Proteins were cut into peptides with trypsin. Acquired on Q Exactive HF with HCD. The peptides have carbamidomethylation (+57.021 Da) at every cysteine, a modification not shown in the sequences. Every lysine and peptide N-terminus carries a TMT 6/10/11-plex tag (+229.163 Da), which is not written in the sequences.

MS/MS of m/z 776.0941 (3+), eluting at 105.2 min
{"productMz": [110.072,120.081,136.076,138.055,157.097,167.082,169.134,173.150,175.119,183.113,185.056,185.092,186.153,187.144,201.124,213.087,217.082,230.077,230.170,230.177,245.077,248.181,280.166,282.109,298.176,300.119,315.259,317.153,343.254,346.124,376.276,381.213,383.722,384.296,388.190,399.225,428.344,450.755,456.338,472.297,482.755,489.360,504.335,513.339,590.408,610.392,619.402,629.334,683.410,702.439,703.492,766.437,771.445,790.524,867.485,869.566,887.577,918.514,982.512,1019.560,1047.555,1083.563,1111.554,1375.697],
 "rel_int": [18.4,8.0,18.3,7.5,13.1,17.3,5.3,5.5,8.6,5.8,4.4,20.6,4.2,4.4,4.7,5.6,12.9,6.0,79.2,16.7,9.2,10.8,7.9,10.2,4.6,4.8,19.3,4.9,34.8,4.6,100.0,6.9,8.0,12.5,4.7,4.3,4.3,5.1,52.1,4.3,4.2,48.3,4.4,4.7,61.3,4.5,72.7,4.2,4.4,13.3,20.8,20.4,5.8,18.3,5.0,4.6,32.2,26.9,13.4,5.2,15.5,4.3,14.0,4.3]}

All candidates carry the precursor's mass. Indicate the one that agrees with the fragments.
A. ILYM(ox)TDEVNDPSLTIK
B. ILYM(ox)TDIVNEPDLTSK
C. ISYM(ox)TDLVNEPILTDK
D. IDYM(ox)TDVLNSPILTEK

A, i.e. ILYM(ox)TDEVNDPSLTIK. Count the b and y ions that match: 13 for A, 7 for B, 2 for C and 2 for D.

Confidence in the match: 0.99
Assigned peaks:
| m/z | ion |
|---|---|
| 136.076 | Imm-Y |
| 157.097 | PS-CO internal |
| 167.082 | PS-H2O internal |
| 183.113 | SL-H2O internal |
| 185.092 | PS internal |
| 201.124 | SL internal |
| 213.087 | DP internal |
| 217.082 | TD internal |
| 230.077 | ND internal |
| 230.170 | intact tag |
| 245.077 | DE internal |
| 280.166 | PSL-H2O internal |
| 282.109 | DPS-H2O internal |
| 298.176 | PSL internal |
| 300.119 | DPS internal |
| 315.259 | a1 |
| 343.254 | b1 |
| 346.124 | TDE internal |
| 376.276 | y1 |
| 399.225 | PSLT internal |
| 428.344 | a2 |
| 456.338 | b2 |
| 489.360 | y2 |
| 590.408 | y3 |
| 619.402 | b3 |
| 702.439 | b4-CH4SO |
| 703.492 | y4 |
| 766.437 | b4 |
| 790.524 | y5 |
| 867.485 | b5 |
| 869.566 | y6-H2O |
| 887.577 | y6 |
| 918.514 | b6-CH4SO |
| 982.512 | b6 |
| 1047.555 | b7-CH4SO |
| 1083.563 | a7 |
| 1111.554 | b7 |
| 1375.697 | b10-CH4SO |